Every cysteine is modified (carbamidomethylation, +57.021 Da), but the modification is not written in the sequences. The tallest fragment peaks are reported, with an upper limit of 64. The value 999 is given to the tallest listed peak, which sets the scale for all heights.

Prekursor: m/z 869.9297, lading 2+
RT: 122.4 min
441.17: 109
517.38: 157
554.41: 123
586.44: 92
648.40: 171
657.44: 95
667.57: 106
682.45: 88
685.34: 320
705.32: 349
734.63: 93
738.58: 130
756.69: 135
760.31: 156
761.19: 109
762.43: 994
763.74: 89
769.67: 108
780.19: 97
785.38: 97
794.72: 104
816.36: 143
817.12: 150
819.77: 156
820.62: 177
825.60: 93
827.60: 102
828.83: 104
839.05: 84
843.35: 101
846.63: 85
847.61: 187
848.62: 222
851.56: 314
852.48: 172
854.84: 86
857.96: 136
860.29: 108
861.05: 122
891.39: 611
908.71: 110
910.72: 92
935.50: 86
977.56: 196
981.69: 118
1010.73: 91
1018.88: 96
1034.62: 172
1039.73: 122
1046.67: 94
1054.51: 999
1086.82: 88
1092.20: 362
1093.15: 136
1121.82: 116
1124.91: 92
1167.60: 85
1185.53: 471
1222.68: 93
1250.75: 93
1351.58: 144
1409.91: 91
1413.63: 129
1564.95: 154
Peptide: LIVDLMYEGGMENVR, 99%
Elemental formula: C75H123N19O24S2
Bonds covered: 11 of 14
Residues the ladder does not order: L1-V3, N13-V14
Explained peaks:
| m/z | ion |
|---|---|
| 441.17 | b4 |
| 517.38 | y4 |
| 554.41 | b5 |
| 648.40 | y5 |
| 657.44 | a6 |
| 667.57 | b6-H2O |
| 685.34 | b6 |
| 705.32 | y6 |
| 762.43 | y7 |
| 848.62 | b7 |
| 861.05 | precursor-H2O 2+ |
| 891.39 | y8 |
| 977.56 | b8 |
| 1034.62 | b9 |
| 1054.51 | y9 |
| 1167.60 | y10-H2O |
| 1185.53 | y10 |
| 1222.68 | b11 |
| 1351.58 | b12 |
| 1413.63 | y12 |
| 1564.95 | b14 |

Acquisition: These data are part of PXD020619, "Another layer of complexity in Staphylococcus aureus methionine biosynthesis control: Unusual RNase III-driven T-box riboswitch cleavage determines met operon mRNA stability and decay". Sample origin: Staphylococcus aureus subsp. aureus str. Newman. Cleavage enzyme: trypsin. Peptide fragmentation: CID. The fragment scans are low resolution (about ±0.5 m/z).